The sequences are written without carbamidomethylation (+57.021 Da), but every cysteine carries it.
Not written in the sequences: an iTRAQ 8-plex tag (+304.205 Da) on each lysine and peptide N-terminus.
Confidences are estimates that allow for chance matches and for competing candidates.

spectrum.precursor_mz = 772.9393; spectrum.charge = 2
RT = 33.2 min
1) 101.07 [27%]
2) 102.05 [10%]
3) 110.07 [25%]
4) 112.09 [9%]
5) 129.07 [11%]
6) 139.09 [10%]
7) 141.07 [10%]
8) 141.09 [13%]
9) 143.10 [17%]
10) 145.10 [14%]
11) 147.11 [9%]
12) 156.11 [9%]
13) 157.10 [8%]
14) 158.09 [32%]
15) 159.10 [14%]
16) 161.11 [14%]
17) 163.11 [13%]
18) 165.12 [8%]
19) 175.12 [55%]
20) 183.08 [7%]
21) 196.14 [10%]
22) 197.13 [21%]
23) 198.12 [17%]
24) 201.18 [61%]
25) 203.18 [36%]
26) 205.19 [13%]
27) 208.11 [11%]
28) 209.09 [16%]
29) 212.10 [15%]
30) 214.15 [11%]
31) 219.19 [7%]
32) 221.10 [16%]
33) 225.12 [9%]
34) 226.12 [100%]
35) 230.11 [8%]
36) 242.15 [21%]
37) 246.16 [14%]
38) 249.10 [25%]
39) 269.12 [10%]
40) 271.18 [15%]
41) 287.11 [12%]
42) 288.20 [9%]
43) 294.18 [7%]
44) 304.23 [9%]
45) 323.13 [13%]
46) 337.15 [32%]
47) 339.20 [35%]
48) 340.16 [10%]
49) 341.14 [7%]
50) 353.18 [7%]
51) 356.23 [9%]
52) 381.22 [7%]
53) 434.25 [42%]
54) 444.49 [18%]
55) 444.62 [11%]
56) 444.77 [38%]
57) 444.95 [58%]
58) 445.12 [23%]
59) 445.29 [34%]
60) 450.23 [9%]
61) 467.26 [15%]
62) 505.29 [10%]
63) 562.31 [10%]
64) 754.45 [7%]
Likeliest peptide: EAGTQPQLQIR - 0.99
Mods: only the fixed ones
Monoisotopic mass: 1543.8625 Da
Mass error: +1.0 ppm
Matched intensity: 19%
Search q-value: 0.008
Precursor neutral mass: 1543.864 Da
Order not shown by the fragments: T4-Q5, P6-Q9
Annotation:
ion	m/z
imm. Q	101.07
imm. E	102.05
imm. R-NH3	112.09
y1-NH3	158.09
y1	175.12
y2-NH3	271.18
y2	288.20
b1	434.25
b2	505.29
b3	562.31
y6	754.45

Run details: This one is from Rattus rattus. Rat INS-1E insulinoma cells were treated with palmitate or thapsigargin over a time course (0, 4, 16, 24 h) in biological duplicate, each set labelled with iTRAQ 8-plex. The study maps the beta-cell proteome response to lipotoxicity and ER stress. Conditions of this sample: material: INS-1E insulinoma cells; strain: INS-1E. The proteins were cleaved with trypsin. Acquired on LTQ Orbitrap Velos with HCD.